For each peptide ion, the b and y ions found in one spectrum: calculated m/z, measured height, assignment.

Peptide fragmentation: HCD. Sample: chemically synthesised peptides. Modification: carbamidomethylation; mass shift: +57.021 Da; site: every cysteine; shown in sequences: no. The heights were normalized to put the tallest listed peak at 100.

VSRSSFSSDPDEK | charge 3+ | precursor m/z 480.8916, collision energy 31
- 147.113,5 = y1
- 187.108,2 = b2
- 215.624,1 = b4^2+
- 244.621,8 = y4^2+
- 276.155,28 = y2
- 302.135,1 = y5^2+
- 332.674,1 = b6^2+
- 343.209,3 = b3
- 345.651,1 = y6^2+
- 376.190,3 = b7^2+
- 389.167,1 = y7^2+
- 391.182,8 = y3
- 419.706,1 = b8^2+
- 430.241,3 = b4
- 477.220,1 = b9^2+
- 488.235,100 = y4
- 517.273,25 = b5
- 603.262,12 = y5
- 627.784,1 = y11^2+
- 664.341,28 = b6
- 671.299,15 = y12^2+
- 690.294,21 = y6
- 751.373,9 = b7
- 777.326,23 = y7
- 838.405,2 = b8
- 924.395,1 = y8
- 953.432,5 = b9

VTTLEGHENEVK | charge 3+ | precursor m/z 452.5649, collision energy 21
- 147.113,2 = y1
- 201.123,21 = b2
- 246.181,5 = y2
- 378.188,1 = y6^2+
- 406.698,3 = y7^2+
- 471.220,6 = y8^2+
- 489.267,1 = y4
- 527.762,10 = y9^2+
- 578.286,100 = y10^2+
- 618.309,1 = y5
- 628.810,64 = y11^2+
- 812.390,2 = y7
- 941.432,2 = y8

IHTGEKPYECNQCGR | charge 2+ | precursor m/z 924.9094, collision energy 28
- 251.150,49 = b2
- 352.198,20 = b3
- 520.230,9 = y4
- 538.262,26 = b5
- 666.357,36 = b6
- 799.838,63 = y13^2+
- 868.367,48 = y14^2+
- 1183.462,100 = y9
- 1311.557,22 = y10
- 1497.621,11 = y12
- 1598.669,20 = y13

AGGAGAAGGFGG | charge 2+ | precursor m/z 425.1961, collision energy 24
- 129.066,11 = b2
- 133.061,100 = y2
- 186.087,21 = b3
- 257.124,20 = b4
- 280.129,25 = y3
- 314.146,19 = b5
- 337.151,8 = y4
- 385.183,42 = b6
- 394.172,23 = y5
- 456.220,13 = b7
- 465.209,42 = y6
- 513.242,6 = b8
- 536.246,3 = y7
- 570.263,50 = b9
- 593.268,4 = y8
- 717.331,19 = b10

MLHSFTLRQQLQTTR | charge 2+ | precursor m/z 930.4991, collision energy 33
- 175.119,72 = y1
- 276.167,19 = y2
- 382.191,100 = b3
- 469.223,25 = b4
- 618.357,30 = y5
- 739.907,34 = y12^2+
- 742.396,53 = b12^2+
- 746.416,17 = y6
- 808.437,26 = y13^2+
- 874.474,39 = y7
- 986.524,31 = b8
- 1242.641,17 = b10
- 1355.725,15 = b11
- 1685.879,19 = b14

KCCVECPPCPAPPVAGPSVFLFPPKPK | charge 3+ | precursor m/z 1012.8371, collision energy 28
- 147.113,2 = y1
- 244.166,7 = y2
- 516.209,2 = b8^2+
- 566.366,16 = y5
- 596.224,4 = b9^2+
- 628.874,2 = y11^2+
- 644.751,2 = b10^2+
- 677.275,3 = b5
- 680.269,5 = b11^2+
- 692.903,2 = y13^2+
- 713.434,3 = y6
- 728.796,4 = b12^2+
- 777.322,1 = b13^2+
- 790.964,2 = y15^2+
- 837.305,15 = b6
- 839.490,100 = y16^2+
- 923.535,3 = y18^2+
- 934.358,3 = b7
- 973.587,2 = y8
- 1100.603,7 = y21^2+
- 1191.441,7 = b9
- 1256.740,4 = y11
- 1313.762,10 = y12
- 1359.531,35 = b11
- 1384.799,6 = y13
- 1580.920,9 = y15
- 1677.973,11 = y16

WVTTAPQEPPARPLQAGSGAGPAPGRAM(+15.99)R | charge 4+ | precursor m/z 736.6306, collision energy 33
- 175.119,4 = y1
- 286.155,19 = b2
- 387.203,4 = b3
- 436.232,1 = y8^2+
- 464.743,1 = y9^2+
- 488.250,1 = b4
- 500.261,1 = y10^2+
- 559.287,3 = b5
- 636.317,1 = y14^2+
- 645.343,1 = y20^3+
- 677.694,42 = y21^3+
- 720.708,4 = y22^3+
- 763.394,5 = y23^3+
- 774.404,76 = y7
- 784.399,2 = b7
- 795.745,100 = y24^3+
- 805.415,2 = y17^2+
- 819.424,17 = y25^3+
- 851.110,1 = b26^3+
- 853.107,15 = y26^3+
- 874.789,2 = b27^3+
- 886.789,44 = y27^3+
- 919.812,5 = y28^3+
- 1008.518,2 = b20^2+
- 1016.037,4 = y21^2+
- 1193.114,2 = y24^2+

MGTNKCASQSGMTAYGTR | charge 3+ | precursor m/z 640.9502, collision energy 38
- 175.119,58 = y1
- 189.069,10 = b2
- 290.117,7 = b3
- 333.188,22 = y3
- 404.160,6 = b4
- 496.251,52 = y4
- 567.289,51 = y5
- 668.336,100 = y6
- 799.377,34 = y7
- 856.398,58 = y8
- 943.430,60 = y9
- 1071.489,10 = y10

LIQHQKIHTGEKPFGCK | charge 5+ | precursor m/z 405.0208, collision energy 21
- 147.113,6 = y1
- 227.175,34 = b2
- 246.650,8 = b4^2+
- 304.647,36 = y5^2+
- 341.836,20 = y9^3+
- 364.165,8 = y3
- 367.217,9 = b9^3+
- 387.522,9 = y10^3+
- 425.217,8 = y11^3+
- 461.726,20 = y8^2+
- 467.915,10 = y12^3+
- 499.798,17 = b8^2+
- 510.601,16 = y13^3+
- 512.250,50 = y9^2+
- 556.288,100 = y14^3+
- 608.286,16 = y5